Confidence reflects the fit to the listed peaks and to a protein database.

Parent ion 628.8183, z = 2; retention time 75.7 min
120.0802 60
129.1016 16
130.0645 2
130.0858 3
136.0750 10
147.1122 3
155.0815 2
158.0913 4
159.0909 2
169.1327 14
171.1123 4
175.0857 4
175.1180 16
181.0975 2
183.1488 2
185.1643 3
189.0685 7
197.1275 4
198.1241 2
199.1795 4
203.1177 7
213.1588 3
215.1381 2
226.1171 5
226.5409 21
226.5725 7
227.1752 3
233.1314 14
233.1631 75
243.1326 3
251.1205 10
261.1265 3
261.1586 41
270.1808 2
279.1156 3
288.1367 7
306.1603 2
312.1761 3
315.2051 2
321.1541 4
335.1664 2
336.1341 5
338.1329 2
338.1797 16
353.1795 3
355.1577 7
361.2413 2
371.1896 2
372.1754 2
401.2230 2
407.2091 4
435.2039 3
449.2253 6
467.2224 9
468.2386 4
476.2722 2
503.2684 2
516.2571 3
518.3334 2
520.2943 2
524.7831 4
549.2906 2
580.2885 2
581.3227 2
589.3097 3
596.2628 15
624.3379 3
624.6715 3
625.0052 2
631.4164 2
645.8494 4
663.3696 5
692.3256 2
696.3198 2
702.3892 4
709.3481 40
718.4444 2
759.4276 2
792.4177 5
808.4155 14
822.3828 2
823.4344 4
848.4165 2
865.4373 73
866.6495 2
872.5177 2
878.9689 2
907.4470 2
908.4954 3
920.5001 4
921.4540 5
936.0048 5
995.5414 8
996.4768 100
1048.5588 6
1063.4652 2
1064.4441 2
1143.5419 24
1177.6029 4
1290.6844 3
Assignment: IFMGVIEEYR
P(correct): 0.99
Modifications: none | Molecular formula: C58H89N13O16S | Bond coverage: 9 of 9 | Organism: Fervidobacterium pennivorans | Residues whose order the peaks leave open: none
Matched peaks: 120.0802 (immonium F); 136.0750 (immonium Y); 158.0913 (y1-NH3); 175.1180 (y1); 185.1643 (int VI-CO); 189.0685 (int MG); 213.1588 (int VI); 215.1381 (int IE-CO); 233.1631 (a2); 243.1326 (int IE); 251.1205 (int FM-CO); 261.1586 (b2); 270.1808 (int GVI); 279.1156 (int FM); 288.1367 (int MGV); 321.1541 (y2-NH3); 336.1341 (int FMG); 338.1797 (y2); 372.1754 (int IEE); 435.2039 (int FMGV); 467.2224 (y3); 596.2628 (y4); 692.3256 (y5-NH3); 709.3481 (y5); 808.4155 (y6); 848.4165 (y7-NH3); 865.4373 (y7); 996.4768 (y8); 1143.5419 (y9)

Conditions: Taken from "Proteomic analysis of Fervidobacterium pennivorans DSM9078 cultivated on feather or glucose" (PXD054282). Taxon: Fervidobacterium pennivorans DSM 9078. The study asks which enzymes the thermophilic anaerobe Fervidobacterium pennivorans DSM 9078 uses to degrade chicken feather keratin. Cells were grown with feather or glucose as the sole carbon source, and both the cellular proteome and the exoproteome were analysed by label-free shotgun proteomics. The sample: strain: DSM 9078; genome: CP003260. enzyme=trypsin. Instrument | Orbitrap Exploris 480.